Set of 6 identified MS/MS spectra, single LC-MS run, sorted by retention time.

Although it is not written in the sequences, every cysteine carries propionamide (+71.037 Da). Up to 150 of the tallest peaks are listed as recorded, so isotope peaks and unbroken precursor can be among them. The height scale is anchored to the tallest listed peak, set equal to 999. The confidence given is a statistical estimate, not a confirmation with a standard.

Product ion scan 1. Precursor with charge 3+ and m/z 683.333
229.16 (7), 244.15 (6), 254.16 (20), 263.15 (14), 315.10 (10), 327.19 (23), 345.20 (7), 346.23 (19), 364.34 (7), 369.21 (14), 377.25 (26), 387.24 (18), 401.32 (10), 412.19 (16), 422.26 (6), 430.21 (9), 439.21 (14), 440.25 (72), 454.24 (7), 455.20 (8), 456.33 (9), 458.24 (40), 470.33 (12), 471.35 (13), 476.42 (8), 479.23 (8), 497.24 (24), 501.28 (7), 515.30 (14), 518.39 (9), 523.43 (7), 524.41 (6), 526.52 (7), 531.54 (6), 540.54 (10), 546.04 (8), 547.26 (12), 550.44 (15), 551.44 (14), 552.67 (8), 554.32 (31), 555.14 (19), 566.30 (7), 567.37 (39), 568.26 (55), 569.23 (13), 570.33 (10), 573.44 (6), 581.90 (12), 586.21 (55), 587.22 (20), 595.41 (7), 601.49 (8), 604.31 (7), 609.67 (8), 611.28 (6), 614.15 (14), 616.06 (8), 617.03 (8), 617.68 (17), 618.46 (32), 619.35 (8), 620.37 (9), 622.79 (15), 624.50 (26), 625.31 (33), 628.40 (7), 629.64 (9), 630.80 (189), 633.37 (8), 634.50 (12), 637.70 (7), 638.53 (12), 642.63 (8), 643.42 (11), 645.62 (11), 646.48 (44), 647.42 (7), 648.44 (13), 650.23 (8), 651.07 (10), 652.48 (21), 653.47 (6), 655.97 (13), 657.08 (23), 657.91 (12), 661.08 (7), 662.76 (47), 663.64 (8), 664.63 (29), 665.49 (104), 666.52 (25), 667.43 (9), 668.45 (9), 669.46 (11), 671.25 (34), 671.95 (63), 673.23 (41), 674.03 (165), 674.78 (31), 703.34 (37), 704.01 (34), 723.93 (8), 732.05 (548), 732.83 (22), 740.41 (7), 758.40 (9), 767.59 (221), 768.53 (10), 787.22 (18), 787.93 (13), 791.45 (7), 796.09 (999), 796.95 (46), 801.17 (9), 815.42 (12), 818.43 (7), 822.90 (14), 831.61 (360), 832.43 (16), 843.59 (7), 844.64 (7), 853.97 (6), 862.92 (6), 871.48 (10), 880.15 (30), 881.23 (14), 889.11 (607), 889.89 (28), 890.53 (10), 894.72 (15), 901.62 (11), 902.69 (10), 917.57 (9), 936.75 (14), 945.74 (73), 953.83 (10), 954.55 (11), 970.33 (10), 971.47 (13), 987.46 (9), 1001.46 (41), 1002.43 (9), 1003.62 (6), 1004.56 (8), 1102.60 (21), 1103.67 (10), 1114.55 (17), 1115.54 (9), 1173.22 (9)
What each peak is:
y13^2	646.48
y14^2	703.34
y15^2	732.05
y16^2	767.59
y17^2	796.09
y18^2	831.61
y19^2	889.11
y20^2	945.74
y20^3	630.80
b5	458.24
b7	586.21
b5-H2O	440.25
b6-H2O	497.24
b7-H2O	568.26
b8-H2O	625.31
b7-H2O+i	569.23
b7+i	587.22
Candidate: GTIDAGAGNGSSVAVSADKENK
P(correct): 99%
Next best: -
Calculated mass: 2046.9818 Da

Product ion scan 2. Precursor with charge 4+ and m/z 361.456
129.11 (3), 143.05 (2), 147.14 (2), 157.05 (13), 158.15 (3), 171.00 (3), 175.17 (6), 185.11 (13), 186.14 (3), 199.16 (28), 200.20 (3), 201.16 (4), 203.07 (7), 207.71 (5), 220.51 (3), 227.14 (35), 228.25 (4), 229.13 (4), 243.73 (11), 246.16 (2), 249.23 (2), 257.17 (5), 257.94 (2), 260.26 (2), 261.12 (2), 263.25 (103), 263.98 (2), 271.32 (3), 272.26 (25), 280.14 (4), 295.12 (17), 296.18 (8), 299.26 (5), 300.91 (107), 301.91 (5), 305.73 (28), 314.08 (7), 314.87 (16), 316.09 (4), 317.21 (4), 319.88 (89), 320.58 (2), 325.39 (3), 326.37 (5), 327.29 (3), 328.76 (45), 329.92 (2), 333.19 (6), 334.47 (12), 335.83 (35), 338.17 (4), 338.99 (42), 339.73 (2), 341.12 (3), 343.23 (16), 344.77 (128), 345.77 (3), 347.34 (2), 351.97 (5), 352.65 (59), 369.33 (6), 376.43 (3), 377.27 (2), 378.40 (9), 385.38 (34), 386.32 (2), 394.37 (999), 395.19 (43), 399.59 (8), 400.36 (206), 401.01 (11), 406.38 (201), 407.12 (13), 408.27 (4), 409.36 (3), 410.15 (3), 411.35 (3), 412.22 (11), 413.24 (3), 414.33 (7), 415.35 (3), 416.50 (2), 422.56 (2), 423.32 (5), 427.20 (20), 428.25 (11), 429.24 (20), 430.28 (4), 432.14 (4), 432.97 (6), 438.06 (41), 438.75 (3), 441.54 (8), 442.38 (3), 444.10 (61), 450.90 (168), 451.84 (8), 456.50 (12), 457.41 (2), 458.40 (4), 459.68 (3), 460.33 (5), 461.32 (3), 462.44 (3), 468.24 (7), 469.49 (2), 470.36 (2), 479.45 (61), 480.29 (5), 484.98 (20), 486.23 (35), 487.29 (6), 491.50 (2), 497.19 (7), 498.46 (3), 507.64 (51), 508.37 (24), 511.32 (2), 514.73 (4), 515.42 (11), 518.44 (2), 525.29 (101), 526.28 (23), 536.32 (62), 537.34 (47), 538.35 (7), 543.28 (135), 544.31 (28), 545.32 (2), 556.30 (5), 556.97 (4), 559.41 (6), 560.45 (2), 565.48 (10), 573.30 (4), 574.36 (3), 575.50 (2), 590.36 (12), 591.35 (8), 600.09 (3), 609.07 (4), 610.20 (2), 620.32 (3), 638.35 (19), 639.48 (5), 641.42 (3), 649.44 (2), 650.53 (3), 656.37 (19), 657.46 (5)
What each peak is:
y5^2	344.77
y6^2	394.37
y7^2	450.90
y7^3	300.91
y8^2	479.45
y11^3	406.38
b2	227.14
b5	486.23
b6	543.28
b6^2	272.26
b7^2	328.76
y11-H2O^3	400.36
b6-H2O	525.29
a2	199.16
b6-H2O^2 or y6^3	263.25
b7-H2O^2 or y8^3	319.88
b5+i	487.29
b6-H2O+i	526.28
b6+i	544.31
Candidate: LLSDGGLVEHFKK
P(correct): 99%
Next best: -
Calculated mass: 1441.7929 Da

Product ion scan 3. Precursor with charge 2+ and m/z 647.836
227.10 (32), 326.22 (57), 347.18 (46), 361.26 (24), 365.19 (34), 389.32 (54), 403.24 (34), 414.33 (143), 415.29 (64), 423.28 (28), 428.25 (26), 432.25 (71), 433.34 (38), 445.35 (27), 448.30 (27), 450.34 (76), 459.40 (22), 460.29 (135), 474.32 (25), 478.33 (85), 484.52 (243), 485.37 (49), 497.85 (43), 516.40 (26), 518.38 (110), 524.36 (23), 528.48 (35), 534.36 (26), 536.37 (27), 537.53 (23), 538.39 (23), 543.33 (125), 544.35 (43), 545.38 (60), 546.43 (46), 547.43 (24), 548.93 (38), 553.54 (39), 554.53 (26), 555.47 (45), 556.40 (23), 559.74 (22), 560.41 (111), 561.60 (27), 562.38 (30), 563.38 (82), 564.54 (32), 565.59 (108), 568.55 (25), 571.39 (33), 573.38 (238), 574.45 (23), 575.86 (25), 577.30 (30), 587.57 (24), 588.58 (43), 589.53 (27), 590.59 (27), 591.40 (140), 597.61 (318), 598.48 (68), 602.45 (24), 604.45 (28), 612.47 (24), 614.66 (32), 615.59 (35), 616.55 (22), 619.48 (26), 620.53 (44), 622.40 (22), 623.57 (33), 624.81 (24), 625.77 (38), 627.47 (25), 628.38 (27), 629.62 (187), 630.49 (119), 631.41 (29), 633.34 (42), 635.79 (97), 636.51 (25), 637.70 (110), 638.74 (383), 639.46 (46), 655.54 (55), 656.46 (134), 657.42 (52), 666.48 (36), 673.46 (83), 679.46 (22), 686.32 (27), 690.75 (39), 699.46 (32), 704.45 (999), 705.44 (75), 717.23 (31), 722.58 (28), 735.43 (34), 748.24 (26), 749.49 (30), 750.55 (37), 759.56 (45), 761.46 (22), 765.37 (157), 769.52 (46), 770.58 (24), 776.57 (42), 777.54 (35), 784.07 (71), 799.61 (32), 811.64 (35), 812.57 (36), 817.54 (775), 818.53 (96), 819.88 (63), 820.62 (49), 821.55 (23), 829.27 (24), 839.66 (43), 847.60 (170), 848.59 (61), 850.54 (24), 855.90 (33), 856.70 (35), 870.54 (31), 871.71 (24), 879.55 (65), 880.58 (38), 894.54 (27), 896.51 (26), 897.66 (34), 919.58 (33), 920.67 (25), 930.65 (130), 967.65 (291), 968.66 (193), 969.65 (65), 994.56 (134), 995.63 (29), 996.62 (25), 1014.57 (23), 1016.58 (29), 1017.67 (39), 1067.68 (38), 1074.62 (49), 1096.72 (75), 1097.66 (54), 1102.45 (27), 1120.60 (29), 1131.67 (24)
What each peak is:
y3	389.32
y4	518.38
y6	704.45
y7	817.54
y8	930.65
y9	1017.67
y10	1074.62
y11	1131.67
b4	365.19
b5	478.33
b6	591.40
b11	1120.60
b4-H2O	347.18
b5-H2O	460.29
b6-H2O	573.38
a5	450.34
a6	563.38
precursor-H2O^2	638.74
b6-H2O+i	574.45
y6+i	705.44
y7+i	818.53
Candidate: YGGSILGEETIR
P(correct): 99%
Next best: -
Calculated mass: 1293.6565 Da

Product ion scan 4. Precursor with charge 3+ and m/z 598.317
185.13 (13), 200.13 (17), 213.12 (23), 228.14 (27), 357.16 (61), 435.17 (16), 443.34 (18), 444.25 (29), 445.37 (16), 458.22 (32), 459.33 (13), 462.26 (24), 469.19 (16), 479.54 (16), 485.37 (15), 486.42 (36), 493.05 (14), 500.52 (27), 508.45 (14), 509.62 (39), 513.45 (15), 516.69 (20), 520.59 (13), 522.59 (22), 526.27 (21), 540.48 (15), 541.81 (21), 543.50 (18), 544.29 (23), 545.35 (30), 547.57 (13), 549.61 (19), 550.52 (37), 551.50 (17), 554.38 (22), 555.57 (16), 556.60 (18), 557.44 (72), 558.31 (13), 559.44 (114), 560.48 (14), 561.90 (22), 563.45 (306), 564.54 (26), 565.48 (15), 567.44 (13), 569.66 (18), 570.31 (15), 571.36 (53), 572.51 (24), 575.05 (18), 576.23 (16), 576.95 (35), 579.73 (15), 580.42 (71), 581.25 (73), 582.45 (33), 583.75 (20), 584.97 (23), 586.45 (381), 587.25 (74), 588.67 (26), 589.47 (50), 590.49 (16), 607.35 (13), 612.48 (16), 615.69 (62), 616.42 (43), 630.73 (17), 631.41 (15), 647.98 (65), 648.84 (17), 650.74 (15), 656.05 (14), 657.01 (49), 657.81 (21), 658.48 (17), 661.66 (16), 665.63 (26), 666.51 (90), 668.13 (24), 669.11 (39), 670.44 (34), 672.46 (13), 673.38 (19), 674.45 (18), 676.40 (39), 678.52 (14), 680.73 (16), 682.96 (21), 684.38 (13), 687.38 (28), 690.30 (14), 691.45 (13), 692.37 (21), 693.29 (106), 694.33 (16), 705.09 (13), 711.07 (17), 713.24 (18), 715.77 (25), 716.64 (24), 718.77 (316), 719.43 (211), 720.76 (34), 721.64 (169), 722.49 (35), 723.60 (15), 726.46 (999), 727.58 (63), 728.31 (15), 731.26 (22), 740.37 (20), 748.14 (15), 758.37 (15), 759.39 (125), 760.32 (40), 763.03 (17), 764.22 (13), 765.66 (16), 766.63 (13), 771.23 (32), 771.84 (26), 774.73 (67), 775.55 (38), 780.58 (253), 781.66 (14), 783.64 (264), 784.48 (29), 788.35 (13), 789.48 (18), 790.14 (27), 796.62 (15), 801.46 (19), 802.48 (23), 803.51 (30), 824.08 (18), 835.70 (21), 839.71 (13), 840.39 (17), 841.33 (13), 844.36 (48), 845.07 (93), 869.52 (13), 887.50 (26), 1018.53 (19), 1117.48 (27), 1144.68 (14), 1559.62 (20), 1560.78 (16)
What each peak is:
y4	462.26
y5	563.45
y6	676.40
b5	544.29
b8	887.50
b10	1117.48
b10^2	559.44
b12^2	666.51
y5-H2O	545.35
b5-H2O	526.27
b7-H2O	740.37
b13-H2O^2	721.64
b14^2 or y14-H2O^2	780.58
y5+i	564.54
Candidate: NTQTVTIEMVLTEVKS
P(correct): 99%
Next best: -
Calculated mass: 1791.9288 Da

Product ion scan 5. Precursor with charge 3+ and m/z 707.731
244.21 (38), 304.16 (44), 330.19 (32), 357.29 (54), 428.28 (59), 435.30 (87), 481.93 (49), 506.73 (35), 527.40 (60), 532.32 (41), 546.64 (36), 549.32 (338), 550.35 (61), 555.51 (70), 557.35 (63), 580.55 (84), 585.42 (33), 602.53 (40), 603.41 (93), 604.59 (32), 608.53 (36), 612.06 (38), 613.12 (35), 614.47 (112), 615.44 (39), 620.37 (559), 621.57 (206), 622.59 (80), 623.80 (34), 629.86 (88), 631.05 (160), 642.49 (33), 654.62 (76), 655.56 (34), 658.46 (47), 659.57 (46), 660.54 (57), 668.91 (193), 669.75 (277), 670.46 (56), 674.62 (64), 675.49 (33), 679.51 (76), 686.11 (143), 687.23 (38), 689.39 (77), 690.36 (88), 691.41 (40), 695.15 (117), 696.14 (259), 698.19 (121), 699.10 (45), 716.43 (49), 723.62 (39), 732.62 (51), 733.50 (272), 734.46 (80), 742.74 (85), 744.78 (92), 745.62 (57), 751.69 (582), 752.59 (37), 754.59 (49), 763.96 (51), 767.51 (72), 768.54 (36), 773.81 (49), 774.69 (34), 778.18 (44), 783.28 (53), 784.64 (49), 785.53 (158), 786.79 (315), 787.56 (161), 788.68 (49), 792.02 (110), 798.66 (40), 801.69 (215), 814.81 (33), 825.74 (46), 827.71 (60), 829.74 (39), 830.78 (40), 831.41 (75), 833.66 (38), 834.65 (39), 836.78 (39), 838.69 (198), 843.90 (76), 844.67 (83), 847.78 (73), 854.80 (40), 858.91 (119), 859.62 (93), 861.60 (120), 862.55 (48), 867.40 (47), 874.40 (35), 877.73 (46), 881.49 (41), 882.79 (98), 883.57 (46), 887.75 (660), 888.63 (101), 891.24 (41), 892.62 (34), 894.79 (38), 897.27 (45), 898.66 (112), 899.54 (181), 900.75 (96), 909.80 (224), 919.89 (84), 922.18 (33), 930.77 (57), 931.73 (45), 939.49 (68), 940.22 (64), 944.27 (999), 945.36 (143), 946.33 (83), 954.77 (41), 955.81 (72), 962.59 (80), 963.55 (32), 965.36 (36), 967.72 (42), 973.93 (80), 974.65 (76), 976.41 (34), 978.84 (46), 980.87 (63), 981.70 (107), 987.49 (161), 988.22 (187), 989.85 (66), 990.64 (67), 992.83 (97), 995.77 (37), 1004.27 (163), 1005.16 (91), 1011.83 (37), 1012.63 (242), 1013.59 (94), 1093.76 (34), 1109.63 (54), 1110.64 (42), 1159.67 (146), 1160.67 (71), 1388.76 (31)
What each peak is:
y2	244.21
y5	527.40
y6	614.47
y8	784.64
y9	898.66
y12^2	620.37
y13^2	668.91
y18^2	919.89
b6	585.42
b8	785.53
b13^2	669.75
b20^2	988.22
b12-H2O^2	603.41
y6+i	615.44
Candidate: GIIEGDTVPLDLNAVSGILPK
P(correct): 90%
Next best: -
Calculated mass: 2120.1729 Da

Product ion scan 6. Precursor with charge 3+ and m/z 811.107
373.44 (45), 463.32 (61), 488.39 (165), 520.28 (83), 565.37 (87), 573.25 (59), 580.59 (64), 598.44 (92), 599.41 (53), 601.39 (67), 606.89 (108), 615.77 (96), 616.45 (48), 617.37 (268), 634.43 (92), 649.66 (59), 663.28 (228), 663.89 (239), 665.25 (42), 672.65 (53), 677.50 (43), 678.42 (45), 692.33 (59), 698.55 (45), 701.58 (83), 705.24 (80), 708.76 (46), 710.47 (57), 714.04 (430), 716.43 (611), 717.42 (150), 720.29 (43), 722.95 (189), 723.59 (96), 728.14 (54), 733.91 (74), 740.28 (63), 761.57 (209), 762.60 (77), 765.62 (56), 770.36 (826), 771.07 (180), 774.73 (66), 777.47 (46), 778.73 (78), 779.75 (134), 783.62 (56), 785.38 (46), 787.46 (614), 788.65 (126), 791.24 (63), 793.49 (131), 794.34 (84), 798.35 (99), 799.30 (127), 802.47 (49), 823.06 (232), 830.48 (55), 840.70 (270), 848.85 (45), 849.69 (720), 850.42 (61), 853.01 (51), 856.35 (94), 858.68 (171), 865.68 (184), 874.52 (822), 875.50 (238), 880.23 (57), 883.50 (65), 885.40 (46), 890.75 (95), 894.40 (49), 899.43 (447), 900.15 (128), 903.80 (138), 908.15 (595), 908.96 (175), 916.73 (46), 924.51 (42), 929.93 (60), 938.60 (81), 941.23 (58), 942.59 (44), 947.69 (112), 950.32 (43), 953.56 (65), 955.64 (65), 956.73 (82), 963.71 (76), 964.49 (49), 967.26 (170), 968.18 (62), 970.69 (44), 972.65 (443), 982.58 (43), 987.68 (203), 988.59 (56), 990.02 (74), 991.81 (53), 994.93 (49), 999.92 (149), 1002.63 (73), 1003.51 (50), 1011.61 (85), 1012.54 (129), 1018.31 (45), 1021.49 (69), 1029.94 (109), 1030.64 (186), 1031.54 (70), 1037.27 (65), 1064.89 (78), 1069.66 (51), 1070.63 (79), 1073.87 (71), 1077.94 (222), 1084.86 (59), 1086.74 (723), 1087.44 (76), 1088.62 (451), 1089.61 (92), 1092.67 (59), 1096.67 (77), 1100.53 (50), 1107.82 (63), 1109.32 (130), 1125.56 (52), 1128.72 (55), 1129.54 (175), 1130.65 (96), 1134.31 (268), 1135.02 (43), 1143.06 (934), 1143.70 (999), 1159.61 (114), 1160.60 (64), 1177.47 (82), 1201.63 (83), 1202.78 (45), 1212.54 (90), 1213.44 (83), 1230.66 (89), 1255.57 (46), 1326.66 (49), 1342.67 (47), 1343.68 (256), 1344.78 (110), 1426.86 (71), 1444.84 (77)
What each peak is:
y4	488.39
y5	617.37
y6	716.43
y7	787.46
y8	874.52
y9	987.68
y10	1088.62
y11	1201.63
y11^2	601.39
y13^2	701.58
y17^2	899.43
y18^2	956.73
y19^2	999.92
y21^2	1109.32
b5	520.28
b6	634.43
b11	1129.54
b11^2	565.37
b12	1230.66
b12^2	615.77
b13	1343.68
b14	1444.84
b14^2	722.95
b15^2	779.75
b16^2	823.06
b17^2	858.68
b18^2	908.15
b19^2	972.65
b20^2	1029.94
b21^2	1086.74
b22^2	1143.06
y10-H2O	1070.63
y18-H2O^2	947.69
b9-NH3	885.40
b10-H2O	1012.54
b12-H2O^2	606.89
b14-H2O^2	714.04
b17-H2O^2	849.69
b22-H2O^2	1134.31
b15-H2O^2 or y7-NH3	770.36
y6+i	717.42
y7+i	788.65
y8+i	875.50
y9+i	988.59
y10+i	1089.61
b11+i	1130.65
y11+i	1202.78
b13+i	1344.78
Candidate: TIAFSNPNGQVTITLSAVEDLIK
P(correct): 99%
Next best: -
Calculated mass: 2430.3006 Da

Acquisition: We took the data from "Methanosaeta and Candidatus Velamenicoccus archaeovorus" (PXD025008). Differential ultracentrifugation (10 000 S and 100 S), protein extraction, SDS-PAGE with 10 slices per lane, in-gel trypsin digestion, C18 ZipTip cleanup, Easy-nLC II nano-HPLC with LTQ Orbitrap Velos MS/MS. Conditions of this sample: run type: fraction series; organism: Methanosaeta and Candidatus Velamenicoccus archaeovorus (enrichment culture); material: cells; medium: methanogenic medium with limonene as carbon source; fraction: gel slice 10. The peptides come from proteins digested with trypsin. Recorded with CID fragmentation (instrument: LTQ Orbitrap Velos). Fragment tolerance: 0.5 m/z.